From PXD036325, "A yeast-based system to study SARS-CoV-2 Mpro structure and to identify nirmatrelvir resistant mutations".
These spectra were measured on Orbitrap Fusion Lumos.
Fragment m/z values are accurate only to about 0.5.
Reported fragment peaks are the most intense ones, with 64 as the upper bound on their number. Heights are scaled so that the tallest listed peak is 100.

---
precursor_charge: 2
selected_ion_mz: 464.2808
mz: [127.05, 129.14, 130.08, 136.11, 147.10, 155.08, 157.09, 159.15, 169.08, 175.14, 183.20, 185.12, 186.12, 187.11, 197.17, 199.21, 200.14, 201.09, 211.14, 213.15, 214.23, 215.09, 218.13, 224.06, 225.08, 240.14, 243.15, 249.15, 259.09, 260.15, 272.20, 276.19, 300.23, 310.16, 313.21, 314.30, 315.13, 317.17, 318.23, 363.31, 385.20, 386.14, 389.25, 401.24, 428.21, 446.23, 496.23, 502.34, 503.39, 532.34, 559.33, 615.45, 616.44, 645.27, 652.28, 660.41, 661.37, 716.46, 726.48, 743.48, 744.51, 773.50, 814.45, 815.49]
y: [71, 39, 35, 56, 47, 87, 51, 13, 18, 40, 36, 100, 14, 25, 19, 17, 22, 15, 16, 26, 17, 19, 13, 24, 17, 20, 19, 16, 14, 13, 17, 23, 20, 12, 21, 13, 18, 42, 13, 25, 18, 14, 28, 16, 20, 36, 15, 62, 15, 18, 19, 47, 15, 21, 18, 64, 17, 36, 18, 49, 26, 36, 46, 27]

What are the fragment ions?
129.14 -> y1-18 | 147.10 -> y1 | 157.09 -> a2 | 185.12 -> b2 | 317.17 -> y2 | 428.21 -> y3-18 | 446.23 -> y3 | 559.33 -> y4 | 743.48 -> y6 | 744.51 -> y6 M+1 | 814.45 -> y7 | 815.49 -> y7 M+1

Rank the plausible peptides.
1. LAPSLEK[Acetyl]K	0.99

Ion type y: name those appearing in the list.
y1, y2, y3, y4, y6 and y7.

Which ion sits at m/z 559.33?
mz=559.33; ion=y4; description=the last 4 residues (LEKK), charge 1+